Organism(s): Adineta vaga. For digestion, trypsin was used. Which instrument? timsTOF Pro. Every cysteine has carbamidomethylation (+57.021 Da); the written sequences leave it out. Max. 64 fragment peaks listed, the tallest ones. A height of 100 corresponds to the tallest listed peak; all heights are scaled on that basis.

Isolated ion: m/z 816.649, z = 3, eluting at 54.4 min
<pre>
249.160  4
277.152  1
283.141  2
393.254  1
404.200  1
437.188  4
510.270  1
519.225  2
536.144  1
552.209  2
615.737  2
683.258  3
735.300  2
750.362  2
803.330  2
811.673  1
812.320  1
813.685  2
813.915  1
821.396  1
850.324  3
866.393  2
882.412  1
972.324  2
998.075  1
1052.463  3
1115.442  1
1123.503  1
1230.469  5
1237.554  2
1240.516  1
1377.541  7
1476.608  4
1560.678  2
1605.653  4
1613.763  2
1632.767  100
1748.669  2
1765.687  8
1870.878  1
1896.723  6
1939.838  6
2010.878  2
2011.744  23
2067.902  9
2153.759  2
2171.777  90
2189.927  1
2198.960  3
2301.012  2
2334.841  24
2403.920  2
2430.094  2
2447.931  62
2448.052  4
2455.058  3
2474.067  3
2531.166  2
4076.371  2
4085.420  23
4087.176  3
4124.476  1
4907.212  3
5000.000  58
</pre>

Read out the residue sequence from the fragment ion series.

Neutral precursor mass: 2446.925 Da, from m/z 816.649 at charge 3+.

y series, read from the C-terminus, beginning at water plus a proton (19.018):
y? 404.200: +385.182 = residues not identified by this step
y? 519.225: +115.025 = D
y? 735.300: +216.075 = tentatively D + T, or E + S, order unknown
y? 850.324: +115.024 = D
y? 1115.442: +265.118 = tentatively H + Q, order unknown
y? 1230.469: +115.027 = D
y? 1377.541: +147.072 = F
y? 1476.608: +99.067 = V
y? 1605.653: +129.045 = E
y? 1765.687: +160.034 = C(+57.02)
y? 1896.723: +131.036 = M
y? 2011.744: +115.021 = D
y? 2171.777: +160.033 = C(+57.02)
y? 2334.841: +163.064 = Y
Remaining mass between the last y ion and MH+: 113.09 = L/I

Here is the b series, read from the N-terminus and starting from a proton (1.007):
b2 277.152: +276.145 = tentatively L/I + Y, order unknown
b3 437.188: +160.036 = C(+57.02)
b4 552.209: +115.021 = D
b5 683.258: +131.049 = M
b7 972.324: +289.066 = tentatively C(+57.02) + E, order unknown

These steps get as far as LYCDMCEVFD(265.118 Da)D(216.075 Da)D(385.182 Da), leaving the gaps open. Each L may be isoleucine.

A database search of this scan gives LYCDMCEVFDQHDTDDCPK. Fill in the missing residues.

265.118 Da is QH, whose residues add up to 265.117.
216.075 Da is TD, whose residues add up to 216.075.
385.182 Da is C(+57.02)PK, whose residues add up to 385.178.
Whole peptide: calculated 2446.917 Da, measured 2446.925.

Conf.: almost certain, 99%
Peak identities: 249.160 -> a2; 277.152 -> b2; 404.200 -> y3; 437.188 -> b3; 519.225 -> y4; 552.209 -> b4; 615.737 -> y10²⁺; 683.258 -> b5; 735.300 -> y6; 803.330 -> y13²⁺; 850.324 -> y7; 972.324 -> b7; 1115.442 -> y9; 1230.469 -> y10; 1377.541 -> y11; 1476.608 -> y12; 1605.653 -> y13; 1748.669 -> y14-NH3; 1765.687 -> y14; 1896.723 -> y15; 2011.744 -> y16; 2153.759 -> y17-H2O; 2171.777 -> y17; 2334.841 -> y18; 2447.931 -> precursor